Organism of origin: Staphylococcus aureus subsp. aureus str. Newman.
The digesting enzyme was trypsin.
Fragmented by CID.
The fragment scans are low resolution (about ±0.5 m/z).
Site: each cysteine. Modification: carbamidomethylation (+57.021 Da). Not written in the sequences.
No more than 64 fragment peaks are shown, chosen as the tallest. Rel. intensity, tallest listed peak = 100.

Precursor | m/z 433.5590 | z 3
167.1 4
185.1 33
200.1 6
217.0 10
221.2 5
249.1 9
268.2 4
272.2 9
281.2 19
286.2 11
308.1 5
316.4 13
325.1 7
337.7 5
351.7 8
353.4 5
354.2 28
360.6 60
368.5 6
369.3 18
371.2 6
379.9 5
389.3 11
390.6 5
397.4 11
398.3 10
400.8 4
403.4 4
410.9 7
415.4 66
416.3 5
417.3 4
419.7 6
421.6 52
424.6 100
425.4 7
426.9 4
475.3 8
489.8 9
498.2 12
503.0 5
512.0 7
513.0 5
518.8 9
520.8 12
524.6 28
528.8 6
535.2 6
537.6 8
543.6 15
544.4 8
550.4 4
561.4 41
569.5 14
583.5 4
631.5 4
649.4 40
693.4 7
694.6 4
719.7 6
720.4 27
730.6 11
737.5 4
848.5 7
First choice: ELR[+10.0083]EEAQFTR[+10.0083] (confident)
Theoretical neutral mass: 1297.6530 Da
Precursor error: +1.7 ppm
Backbone bonds with an ion: 5 of 9
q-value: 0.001
Source protein: Inosine-5'-monophosphate dehydrogenase (guaB, P65169)
Organism: Staphylococcus aureus
Neutral mass: 1297.655 Da
Residues whose order the peaks leave open: E1-L2, R3-A6
Fragment annotation: [(167.1, "y1-H2O"), (185.1, "y1"), (217.0, "y3 2+"), (268.2, "y2-H2O"), (281.2, "y4 2+"), (286.2, "y2"), (498.2, "b8-H2O 2+"), (528.8, "y8 2+"), (561.4, "y4"), (720.4, "b6-H2O")]